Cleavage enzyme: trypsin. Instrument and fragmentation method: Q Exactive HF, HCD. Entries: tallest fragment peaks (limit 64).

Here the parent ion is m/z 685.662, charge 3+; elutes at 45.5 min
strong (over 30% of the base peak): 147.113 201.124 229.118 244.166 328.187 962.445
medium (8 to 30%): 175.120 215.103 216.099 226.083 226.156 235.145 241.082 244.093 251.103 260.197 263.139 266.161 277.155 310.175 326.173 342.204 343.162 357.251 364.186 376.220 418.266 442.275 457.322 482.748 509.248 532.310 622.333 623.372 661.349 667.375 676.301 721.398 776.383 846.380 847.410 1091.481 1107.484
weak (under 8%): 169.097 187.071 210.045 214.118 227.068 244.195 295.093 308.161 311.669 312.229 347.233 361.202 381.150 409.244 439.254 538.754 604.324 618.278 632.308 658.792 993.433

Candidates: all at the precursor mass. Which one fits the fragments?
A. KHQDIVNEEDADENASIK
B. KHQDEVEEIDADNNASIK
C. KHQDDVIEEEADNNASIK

A: KHQDIVNEEDADENASIK. The b and y ions that match come to 17 for A, 7 for B and 7 for C.

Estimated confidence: 0.99
Peak labels: 147.113 (y1), 201.124 (y4-NH3²⁺), 260.197 (y2), 266.161 (b2), 311.669 (b5²⁺), 328.187 (int DIV), 343.162 (int VNE), 347.233 (y3), 361.202 (b6²⁺), 381.150 (int HQD), 418.266 (y4), 482.748 (b8²⁺), 509.248 (b4), 532.310 (y5), 538.754 (b9-NH3²⁺), 604.324 (b5-H2O), 622.333 (b5), 658.792 (y12-H2O²⁺), 661.349 (y6), 721.398 (b6), 776.383 (y7), 847.410 (y8), 962.445 (y9), 1091.481 (y10)